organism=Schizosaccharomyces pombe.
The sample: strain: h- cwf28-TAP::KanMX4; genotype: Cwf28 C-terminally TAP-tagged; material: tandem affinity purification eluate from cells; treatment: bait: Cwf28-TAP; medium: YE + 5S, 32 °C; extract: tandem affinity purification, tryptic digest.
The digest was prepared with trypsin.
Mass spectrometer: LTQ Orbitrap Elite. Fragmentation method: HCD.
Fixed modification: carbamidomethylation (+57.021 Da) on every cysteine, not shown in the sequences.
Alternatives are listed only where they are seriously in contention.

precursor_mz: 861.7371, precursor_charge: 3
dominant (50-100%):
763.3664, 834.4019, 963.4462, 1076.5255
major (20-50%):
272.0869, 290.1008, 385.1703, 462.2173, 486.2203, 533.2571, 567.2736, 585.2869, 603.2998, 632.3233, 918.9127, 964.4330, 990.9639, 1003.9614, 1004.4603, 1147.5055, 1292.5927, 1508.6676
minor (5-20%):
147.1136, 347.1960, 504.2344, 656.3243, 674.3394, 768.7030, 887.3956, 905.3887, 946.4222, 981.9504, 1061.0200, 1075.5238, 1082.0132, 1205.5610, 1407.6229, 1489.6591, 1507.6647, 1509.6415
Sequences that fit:
1. DSSITVAGSSGLTDSEIEAMVADAEK | 0.99
PTMs: none; Molecular formula: C105H175N27O46S; Monoisotopic mass: 2582.1905 Da; Mass error: -0.4 ppm; Share of listed intensity explained: 80%; Bonds covered: 17 of 25; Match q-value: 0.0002; Protein match: Iron-sulfur cluster biogenesis chaperone, mitochondrial (ssc1, P22774); Residues: 539-564; Organism: Schizosaccharomyces pombe
Fragment ions: 147.1136 -> y1 | 272.0869 -> b3-H2O | 290.1008 -> b3 | 347.1960 -> y3 | 385.1703 -> b4-H2O | 462.2173 -> y4 | 486.2203 -> b5-H2O | 504.2344 -> b5 | 533.2571 -> y5 | 585.2869 -> b6-H2O | 603.2998 -> b6 | 632.3233 -> y6 | 656.3243 -> b7-H2O | 674.3394 -> b7 | 763.3664 -> y7 | 834.4019 -> y8 | 887.3956 -> b10-H2O | 946.4222 -> y9-NH3 | 963.4462 -> y9 | 981.9504 -> y20-H2O(2+) | 990.9639 -> y20(2+) | 1075.5238 -> b12 | 1076.5255 -> y10 | 1082.0132 -> y22-H2O(2+) | 1205.5610 -> y11 | 1292.5927 -> y12 | 1407.6229 -> y13 | 1489.6591 -> b16-H2O | 1507.6647 -> b16 | 1508.6676 -> y14